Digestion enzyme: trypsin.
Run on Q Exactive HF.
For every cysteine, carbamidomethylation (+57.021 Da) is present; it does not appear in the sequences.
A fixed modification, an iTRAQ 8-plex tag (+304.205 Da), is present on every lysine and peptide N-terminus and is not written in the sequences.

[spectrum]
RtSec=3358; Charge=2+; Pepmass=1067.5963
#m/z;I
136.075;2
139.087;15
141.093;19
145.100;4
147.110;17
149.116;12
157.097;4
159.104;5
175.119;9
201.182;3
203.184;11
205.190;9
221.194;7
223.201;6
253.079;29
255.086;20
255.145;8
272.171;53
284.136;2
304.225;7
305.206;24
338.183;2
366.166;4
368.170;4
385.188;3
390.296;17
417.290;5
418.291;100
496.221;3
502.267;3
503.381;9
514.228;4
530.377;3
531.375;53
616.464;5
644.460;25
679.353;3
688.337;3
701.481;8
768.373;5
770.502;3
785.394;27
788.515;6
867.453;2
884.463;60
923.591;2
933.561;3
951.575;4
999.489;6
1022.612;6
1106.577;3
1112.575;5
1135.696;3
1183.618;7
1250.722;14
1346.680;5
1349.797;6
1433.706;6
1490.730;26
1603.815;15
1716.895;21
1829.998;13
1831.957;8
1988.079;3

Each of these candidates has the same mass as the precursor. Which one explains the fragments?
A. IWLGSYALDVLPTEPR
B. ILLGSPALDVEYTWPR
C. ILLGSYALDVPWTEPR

Answer: C
b and y ions matched in the spectrum: 5 for A, 12 for B and 24 for C.

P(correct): 0.99
Assigned peaks: imm(Y) at 136.075 | y1+ at 175.119 | y2-NH3+ at 255.145 | y2+ at 272.171 | internal-PWT at 385.188 | a1+ at 390.296 | b1+ at 418.291 | y4+ at 502.267 | a2+ at 503.381 | internal-PWTE at 514.228 | b2+ at 531.375 | a3+ at 616.464 | b3+ at 644.460 | y5+ at 688.337 | b4+ at 701.481 | y6-NH3+ at 768.373 | b5-H2O+ at 770.502 | y6+ at 785.394 | b5+ at 788.515 | y7+ at 884.463 | a6+ at 923.591 | b6-H2O+ at 933.561 | b6+ at 951.575 | y8+ at 999.489 | b7+ at 1022.612 | y9+ at 1112.575 | b8+ at 1135.696 | y10+ at 1183.618 | b9+ at 1250.722 | y11+ at 1346.680 | b10+ at 1349.797 | y12+ at 1433.706 | y13+ at 1490.730 | y14+ at 1603.815 | y15+ at 1716.895